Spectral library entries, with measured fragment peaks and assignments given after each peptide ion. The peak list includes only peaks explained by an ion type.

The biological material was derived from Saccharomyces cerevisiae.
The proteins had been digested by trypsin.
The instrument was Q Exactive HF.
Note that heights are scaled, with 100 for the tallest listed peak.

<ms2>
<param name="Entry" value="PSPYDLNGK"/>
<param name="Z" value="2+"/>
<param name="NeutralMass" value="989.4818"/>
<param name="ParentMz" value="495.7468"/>
<mzs>70.066 86.097 136.076 157.097 376.150 84.081 129.102 185.092 318.177 233.128 204.134 147.113 546.289 301.150 431.262 709.350 403.706 167.082 261.123 279.098 806.403</mzs>
<intensities>100 48 38 29 19 14 12 11 10 9 8 8 7 6 6 5 5 4 3 3 2</intensities>
<label>"P immonium" "L/I immonium" "Y immonium" "a2" "int(PYD)" "K-NH3 immonium" "y1-H2O" "b2" "y3" "int(PY-CO)" "y2" "y1" "y5" "y3-NH3" "y4" "y6" "y7++" "b2-H2O" "int(PY)" "int(YD)" "y7"</label>
</ms2>
Assignment confidence: confident

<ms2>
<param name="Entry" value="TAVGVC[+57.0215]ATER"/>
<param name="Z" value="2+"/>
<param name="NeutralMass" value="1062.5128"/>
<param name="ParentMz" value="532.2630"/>
<mzs>145.097 173.092 792.365 636.276 891.434 476.246 129.102 735.345 74.061 157.097 143.118 405.209 619.251 133.043 317.127 311.171 272.160 231.097 333.122 315.112 171.113 388.182 329.181 304.161 309.637 287.135 459.218 775.343 618.262 458.235 203.103 301.186</mzs>
<intensities>100 97 83 58 23 22 20 16 15 12 10 10 9 9 7 7 6 6 5 5 5 5 4 4 3 3 2 2 2 1 1 1</intensities>
<label>"a2" "b2" "y7" "y5" "y8" "y4" "int(VG-CO)" "y6" "a1" "int(VG)" "int(AV-CO)" "y3" "y5-NH3" "C(cam) immonium" "int(GVC[+57.0215])" "b4-H2O" "b3" "int(TE)" "int(C[+57.0215]AT)" "int(C[+57.0215]AT-H2O)" "int(AV)" "y3-NH3" "b4" "y2" "y5-H2O++" "y2-NH3" "y4-NH3" "y7-NH3" "y5-H2O" "y4-H2O" "int(TE-CO)" "a4"</label>
</ms2>
Assignment confidence: confident

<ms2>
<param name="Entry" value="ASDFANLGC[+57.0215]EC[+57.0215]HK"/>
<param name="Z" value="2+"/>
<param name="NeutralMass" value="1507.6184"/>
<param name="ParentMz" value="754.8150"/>
<mzs>120.081 129.102 790.295 256.092 274.103 110.072 903.382 284.172 147.113 444.201 1017.420 266.161 141.066 350.135 334.139 421.169 573.245 1088.458 393.177 159.076 733.277 936.379 1000.396 347.101 403.162</mzs>
<intensities>100 80 77 65 56 48 41 32 31 28 26 24 22 16 15 15 15 14 9 9 9 8 8 7 7</intensities>
<label>"F immonium" "y1-H2O" "y6" "b3-H2O" "b3" "H immonium" "y7" "y2" "y1" "y3" "y8" "y2-H2O" "b2-H2O" "int(SDF)" "int(DFA)" "b4" "y4" "y9" "a4" "b2" "y5" "b9" "y8-NH3" "int(GC[+57.0215]E)" "b4-H2O"</label>
</ms2>
Assignment confidence: confident

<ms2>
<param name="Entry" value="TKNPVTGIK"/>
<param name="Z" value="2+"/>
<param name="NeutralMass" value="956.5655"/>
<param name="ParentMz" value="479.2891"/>
<mzs>129.102 84.081 70.066 147.113 614.387 230.150 74.061 418.265 355.197 728.431 344.192 87.056</mzs>
<intensities>100 44 23 21 15 12 10 7 7 4 4 4</intensities>
<label>"y1-H2O" "K-NH3 immonium" "P immonium" "y1" "y6" "b2" "a1" "y4" "int(PVTG)" "y7" "b3" "N immonium"</label>
</ms2>
Assignment confidence: confident